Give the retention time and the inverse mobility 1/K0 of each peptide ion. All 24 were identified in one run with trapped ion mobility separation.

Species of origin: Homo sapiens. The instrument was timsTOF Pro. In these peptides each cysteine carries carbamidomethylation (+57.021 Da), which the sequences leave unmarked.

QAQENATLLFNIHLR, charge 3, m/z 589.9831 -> 1/K0 0.896, RT 68.9 min
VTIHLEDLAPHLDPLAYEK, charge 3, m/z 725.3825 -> 1/K0 0.982, RT 79.4 min
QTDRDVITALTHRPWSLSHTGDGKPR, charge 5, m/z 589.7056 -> 1/K0 0.894, RT 50.0 min
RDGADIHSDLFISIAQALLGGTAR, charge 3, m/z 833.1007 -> 1/K0 0.937, RT 105.3 min
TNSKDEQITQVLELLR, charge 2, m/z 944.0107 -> 1/K0 1.152, RT 79.1 min
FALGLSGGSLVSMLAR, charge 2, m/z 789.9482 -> 1/K0 1.056, RT 95.4 min
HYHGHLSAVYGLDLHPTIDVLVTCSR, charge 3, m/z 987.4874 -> 1/K0 1.079, RT 66.8 min
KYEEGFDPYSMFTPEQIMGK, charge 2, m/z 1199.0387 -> 1/K0 1.271, RT 83.4 min
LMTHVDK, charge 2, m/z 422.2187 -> 1/K0 0.804, RT 11.6 min
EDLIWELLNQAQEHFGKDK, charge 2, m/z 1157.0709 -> 1/K0 1.320, RT 99.0 min
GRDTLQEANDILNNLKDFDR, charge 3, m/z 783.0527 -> 1/K0 1.038, RT 79.1 min
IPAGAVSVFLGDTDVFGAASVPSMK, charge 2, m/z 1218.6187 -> 1/K0 1.302, RT 100.4 min
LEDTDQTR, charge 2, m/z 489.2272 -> 1/K0 0.816, RT 8.6 min
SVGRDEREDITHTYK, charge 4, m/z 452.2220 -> 1/K0 0.794, RT 21.6 min
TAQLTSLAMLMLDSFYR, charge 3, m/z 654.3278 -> 1/K0 0.940, RT 109.9 min
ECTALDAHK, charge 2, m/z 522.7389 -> 1/K0 0.842, RT 11.5 min
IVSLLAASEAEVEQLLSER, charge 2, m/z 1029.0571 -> 1/K0 1.209, RT 108.5 min
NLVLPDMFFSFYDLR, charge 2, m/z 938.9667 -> 1/K0 1.148, RT 109.0 min
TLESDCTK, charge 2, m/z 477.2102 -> 1/K0 0.808, RT 5.8 min
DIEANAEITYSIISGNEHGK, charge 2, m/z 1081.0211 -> 1/K0 1.301, RT 68.8 min
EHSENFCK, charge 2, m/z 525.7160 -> 1/K0 0.825, RT 0.7 min
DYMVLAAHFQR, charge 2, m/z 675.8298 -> 1/K0 1.020, RT 55.9 min
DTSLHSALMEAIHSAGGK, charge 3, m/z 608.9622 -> 1/K0 0.902, RT 63.1 min
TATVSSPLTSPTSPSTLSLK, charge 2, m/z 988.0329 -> 1/K0 1.194, RT 61.8 min